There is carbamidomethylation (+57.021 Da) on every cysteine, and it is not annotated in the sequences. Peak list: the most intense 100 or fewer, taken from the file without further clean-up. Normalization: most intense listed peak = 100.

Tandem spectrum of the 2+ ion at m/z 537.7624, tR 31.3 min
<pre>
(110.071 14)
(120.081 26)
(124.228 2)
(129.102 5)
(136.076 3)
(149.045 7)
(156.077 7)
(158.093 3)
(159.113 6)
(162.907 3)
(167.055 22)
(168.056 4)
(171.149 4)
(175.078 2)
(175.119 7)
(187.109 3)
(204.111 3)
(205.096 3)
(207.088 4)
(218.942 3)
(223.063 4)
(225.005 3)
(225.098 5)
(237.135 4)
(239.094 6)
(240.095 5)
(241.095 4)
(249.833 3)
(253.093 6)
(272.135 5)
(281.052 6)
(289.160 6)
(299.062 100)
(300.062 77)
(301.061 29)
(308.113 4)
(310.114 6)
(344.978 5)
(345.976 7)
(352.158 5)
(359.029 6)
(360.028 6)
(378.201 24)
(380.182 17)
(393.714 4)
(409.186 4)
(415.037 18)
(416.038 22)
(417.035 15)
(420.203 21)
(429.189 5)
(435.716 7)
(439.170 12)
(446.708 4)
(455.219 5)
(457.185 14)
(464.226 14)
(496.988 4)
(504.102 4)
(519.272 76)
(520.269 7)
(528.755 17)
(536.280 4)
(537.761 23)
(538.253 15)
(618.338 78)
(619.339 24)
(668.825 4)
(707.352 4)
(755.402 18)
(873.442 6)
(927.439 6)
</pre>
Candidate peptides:
* FGN[Deamidated]HVVMNR, probability 99%
Formula: C46H71N15O13S
Calculated mass: 1073.5076 Da
Bonds covered: 8 of 8
Protein match: Galactoside-binding soluble lectin 13 (LGALS13, Q9UHV8)
Position in protein: 58-66
Organism: Homo sapiens
Precursor neutral mass: 1073.510 Da
Stretches of unproven order: none
Peak labels: 175.119 = y1, 289.160 = y2, 420.203 = y3, 519.272 = y4, 618.338 = y5, 755.402 = y6, 378.201 = y6²⁺, 435.716 = y7²⁺, 927.439 = y8, 464.226 = y8²⁺, 205.096 = b2, 457.185 = b4, 158.093 = y1-NH3, 272.135 = y2-NH3, 439.170 = b4-H2O, 429.189 = a4, 528.755 = parent-H2O²⁺, 537.761 = parent²⁺, 225.098 = internal N[Deamidated]H-CO, 237.135 = internal HV, 253.093 = internal N[Deamidated]H, 310.114 = internal GN[Deamidated]H, 409.186 = internal GN[Deamidated]HV, 110.071 = Imm-H, 120.081 = Imm-F, 619.339 = y5+i

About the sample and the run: Origin (species): Homo sapiens. Fragment ions were generated by HCD.